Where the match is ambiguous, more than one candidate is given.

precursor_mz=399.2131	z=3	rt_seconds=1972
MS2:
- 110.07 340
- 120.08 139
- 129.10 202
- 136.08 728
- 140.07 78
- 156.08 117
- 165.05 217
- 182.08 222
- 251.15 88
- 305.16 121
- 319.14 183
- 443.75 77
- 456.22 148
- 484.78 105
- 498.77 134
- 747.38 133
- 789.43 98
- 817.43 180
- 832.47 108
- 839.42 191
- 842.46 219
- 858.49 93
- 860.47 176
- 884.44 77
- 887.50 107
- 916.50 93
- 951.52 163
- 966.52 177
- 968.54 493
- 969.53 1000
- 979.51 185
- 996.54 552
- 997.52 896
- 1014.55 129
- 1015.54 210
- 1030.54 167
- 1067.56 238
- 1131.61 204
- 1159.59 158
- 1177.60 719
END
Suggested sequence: QTSRYKLHY [firm, 99%]
Chemical formula: C54H82N16O15
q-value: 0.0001
Protein match: Trafficking protein particle complex subunit 1 (TRAPPC1, Q9Y5R8)
Protein positions: 65-73
Organism: Homo sapiens
Residues the ladder does not order: S3-L7
Peak labels:
y1: 182.08
y2: 319.14
y7: 966.52
y8: 1067.56
b8: 1014.55
b4-NH3: 456.22
b6-NH3: 747.38
b7-NH3: 860.47
b8-H2O: 996.54
b8-NH3: 997.52
b8-H2O 2+: 498.77
internal LH: 251.15
Imm-H: 110.07
Imm-Y: 136.08

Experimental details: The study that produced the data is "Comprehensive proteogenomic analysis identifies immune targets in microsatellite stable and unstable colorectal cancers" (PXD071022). Species of origin: Homo sapiens. Recorded for this sample: material: primary tumor tissue (colon); clinical group: colorectal adenocarcinoma; extract: HLA class I peptides (W6/32 immunoprecipitation). These are peptides measured without any protease digest. Data were collected on Orbitrap Ascend.